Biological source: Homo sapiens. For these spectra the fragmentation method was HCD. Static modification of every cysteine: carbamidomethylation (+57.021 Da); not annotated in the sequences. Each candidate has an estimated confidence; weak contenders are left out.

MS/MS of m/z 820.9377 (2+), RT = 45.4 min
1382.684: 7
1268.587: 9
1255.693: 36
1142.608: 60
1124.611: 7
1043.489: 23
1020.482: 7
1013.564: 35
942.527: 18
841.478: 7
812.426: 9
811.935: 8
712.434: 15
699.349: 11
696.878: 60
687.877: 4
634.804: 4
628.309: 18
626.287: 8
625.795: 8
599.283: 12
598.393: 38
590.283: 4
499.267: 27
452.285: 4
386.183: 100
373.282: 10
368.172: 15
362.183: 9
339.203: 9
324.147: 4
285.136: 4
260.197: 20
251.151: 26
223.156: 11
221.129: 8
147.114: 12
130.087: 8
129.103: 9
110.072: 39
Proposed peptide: TFHLEATENPGALIK
Chance of being right: 99%
Monoisotopic mass: 1639.8570 Da
Precursor mass error: +2.4 ppm
Bond coverage: 12 of 14
From protein: Ribulose-phosphate 3-epimerase (RPE, Q96AT9)
Position in protein: 92-106
Observed mass: 1639.861 Da
Interpreted peaks: y1+ = 147.114 | y2+ = 260.197 | y3+ = 373.282 | y6+ = 598.393 | y7+ = 712.434 | y8+ = 841.478 | y9+ = 942.527 | y10+ = 1013.564 | y11+ = 1142.608 | y12+ = 1255.693 | y13++ = 696.878 | b3+ = 386.183 | b4+ = 499.267 | b5+ = 628.309 | b6+ = 699.349 | b9+ = 1043.489 | b11++ = 599.283 | b12+ = 1268.587 | b12++ = 634.804 | y1-H2O+ = 129.103 | y1-NH3+ = 130.087 | y13-H2O++ = 687.877 | b3-H2O+ = 368.172 | b11-H2O++ = 590.283 | b12-H2O++ = 625.795 | b12-NH3++ = 626.287 | a2+ = 221.129 | parent-H2O++ = 811.935 | parent-NH3++ = 812.426 | int HL-CO = 223.156 | int HL = 251.151 | int FH = 285.136 | int PGAL = 339.203 | int PGALI = 452.285 | Imm-H = 110.072